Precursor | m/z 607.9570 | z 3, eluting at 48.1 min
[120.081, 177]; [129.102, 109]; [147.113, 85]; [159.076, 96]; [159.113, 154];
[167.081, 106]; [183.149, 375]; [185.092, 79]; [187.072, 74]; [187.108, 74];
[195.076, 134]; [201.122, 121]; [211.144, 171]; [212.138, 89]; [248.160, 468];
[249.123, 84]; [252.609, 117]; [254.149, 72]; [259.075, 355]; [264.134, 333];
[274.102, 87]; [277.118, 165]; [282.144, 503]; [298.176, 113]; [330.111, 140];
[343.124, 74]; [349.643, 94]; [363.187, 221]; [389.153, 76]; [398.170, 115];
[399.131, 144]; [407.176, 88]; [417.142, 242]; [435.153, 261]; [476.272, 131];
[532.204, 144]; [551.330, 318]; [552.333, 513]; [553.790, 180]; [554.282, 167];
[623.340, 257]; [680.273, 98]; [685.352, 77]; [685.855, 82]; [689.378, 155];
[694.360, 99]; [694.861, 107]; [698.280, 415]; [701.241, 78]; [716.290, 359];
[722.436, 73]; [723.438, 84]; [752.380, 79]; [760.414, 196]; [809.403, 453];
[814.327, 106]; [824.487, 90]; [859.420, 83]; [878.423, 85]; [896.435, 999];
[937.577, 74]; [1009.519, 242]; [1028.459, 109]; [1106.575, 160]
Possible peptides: {"EM[Oxidation]ASPPSPLSGEFLDTK": "very high, 99%"}
Modifications: oxidation on M2
Molecular formula: C79H124N18O29S
Precursor mass error: -0.6 ppm
Intensity explained: 71%
Cleavages seen: 12 of 16
Residues the ladder does not order: E1-S4, P6-S7
Assigned peaks: F immonium (120.081), y1-H2O (129.102), y1 (147.113), int(AS) (159.076), int(SP-H2O) (167.081), int(PL-CO) (183.149), int(SP) (185.092), int(GE) (187.072), int(LS) (201.122), int(PL) (211.144), y2 (248.160), int(EF-CO) (249.123), b2-H2O (259.075), int(SPP-H2O) (264.134), int(SGE) (274.102), int(EF) (277.118), int(SPP) (282.144), int(SPL) (298.176), b3-H2O (330.111), y3 (363.187), b4-H2O (417.142), b4 (435.153), y4 (476.272), b5 (532.204), y10^2+ (553.790), y5 (623.340), y13-H2O^2+ (685.352), y13-H2O^2+ 13C (685.855), y13^2+ (694.360), y13^2+ 13C (694.861), b7-H2O (698.280), b7 (716.290), y6 (752.380), y7 (809.403), y8-H2O (878.423), y8 (896.435), y9 (1009.519), y10 (1106.575)

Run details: Species: Homo sapiens. The sample was digested using trypsin. The spectra were recorded with HCD fragmentation.